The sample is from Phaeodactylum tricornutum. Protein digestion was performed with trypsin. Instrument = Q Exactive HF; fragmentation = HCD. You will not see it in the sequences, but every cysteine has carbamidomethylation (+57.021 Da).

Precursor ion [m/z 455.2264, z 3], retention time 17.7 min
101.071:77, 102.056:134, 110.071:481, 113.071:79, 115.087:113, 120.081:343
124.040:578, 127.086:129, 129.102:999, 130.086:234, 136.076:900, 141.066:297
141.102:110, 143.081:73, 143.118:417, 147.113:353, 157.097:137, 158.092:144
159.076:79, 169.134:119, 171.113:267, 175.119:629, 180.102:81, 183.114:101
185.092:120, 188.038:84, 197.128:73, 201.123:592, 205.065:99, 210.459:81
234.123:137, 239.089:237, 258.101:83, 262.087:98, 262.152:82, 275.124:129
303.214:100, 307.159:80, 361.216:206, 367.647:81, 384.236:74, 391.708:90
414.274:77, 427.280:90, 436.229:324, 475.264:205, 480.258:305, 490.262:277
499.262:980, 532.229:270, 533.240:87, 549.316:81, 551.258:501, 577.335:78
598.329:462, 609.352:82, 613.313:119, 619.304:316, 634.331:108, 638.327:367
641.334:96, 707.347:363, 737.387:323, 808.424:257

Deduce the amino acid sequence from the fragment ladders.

The neutral mass is 1362.657 Da for the 3+ precursor at m/z 455.2264.

y ions read from the C-terminal end; the starting point is water plus a proton (19.018):
y1 175.119: +156.101 = R
y2 262.152: +87.033 = S
y3 361.216: +99.064 = V
y4 490.262: +129.046 = E
y5 619.304: +129.042 = E
From the final y ion to the full peptide (MH+): 744.36 = residues left unassigned

The b series is read from the N-terminus and starts from a proton (1.007):
b(n) 384.236: +383.229 = residues left unassigned
b(n) 499.262: +115.026 = D
b(n) 598.329: +99.067 = V

The complement of y 619.304 lies 147.04 from b 598.329: M(+15.99)

The steps fix <gap 383.229>DVM[+15.9949]EEVSR, where a mass stands for residues that they leave open.

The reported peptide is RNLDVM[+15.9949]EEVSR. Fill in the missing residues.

RNL accounts for the 383.229 gap (calc. 383.228).
Its calculated mass is 1362.656 Da, and the precursor gives 1362.657.

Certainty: 99%
Ions assigned: 102.056 immonium E; 158.092 y1-NH3; 175.119 y1; 262.152 y2; 361.216 y3; 384.236 b3; 490.262 y4; 499.262 b4; 598.329 b5; 619.304 y5